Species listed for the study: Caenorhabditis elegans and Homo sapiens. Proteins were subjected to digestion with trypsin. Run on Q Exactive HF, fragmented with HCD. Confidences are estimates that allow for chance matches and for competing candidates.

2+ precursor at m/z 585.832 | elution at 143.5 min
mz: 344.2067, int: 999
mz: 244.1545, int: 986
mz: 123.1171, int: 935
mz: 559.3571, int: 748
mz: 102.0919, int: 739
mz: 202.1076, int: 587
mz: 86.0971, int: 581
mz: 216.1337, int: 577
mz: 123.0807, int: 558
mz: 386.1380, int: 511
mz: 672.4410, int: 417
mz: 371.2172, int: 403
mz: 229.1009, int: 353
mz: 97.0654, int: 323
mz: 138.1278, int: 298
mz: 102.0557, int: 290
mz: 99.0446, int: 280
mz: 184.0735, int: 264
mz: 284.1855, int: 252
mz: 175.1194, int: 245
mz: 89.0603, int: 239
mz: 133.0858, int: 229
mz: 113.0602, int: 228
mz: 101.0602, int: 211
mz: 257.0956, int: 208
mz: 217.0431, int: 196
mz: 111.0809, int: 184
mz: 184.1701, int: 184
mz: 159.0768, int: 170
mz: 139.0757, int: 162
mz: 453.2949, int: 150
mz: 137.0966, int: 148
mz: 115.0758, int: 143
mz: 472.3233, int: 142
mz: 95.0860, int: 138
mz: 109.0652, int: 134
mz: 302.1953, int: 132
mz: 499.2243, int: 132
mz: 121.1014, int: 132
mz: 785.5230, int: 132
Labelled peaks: 175.1194 (y1 +R), 472.3233 (y4 +ALI), 559.3571 (y5 +S), 672.4410 (y6 +L), 785.5230 (y7 +L), 257.0956 (b2 +C(+39.99)I), 386.1380 (b3 +E), 499.2243 (b4 +L), 229.1009 (a2), 86.0971 (immonium L/I), 102.0557 (immonium E)
Interpretation: C(+39.99)IELLSALIR
How sure: 75%
Neutral mass: 1169.649 Da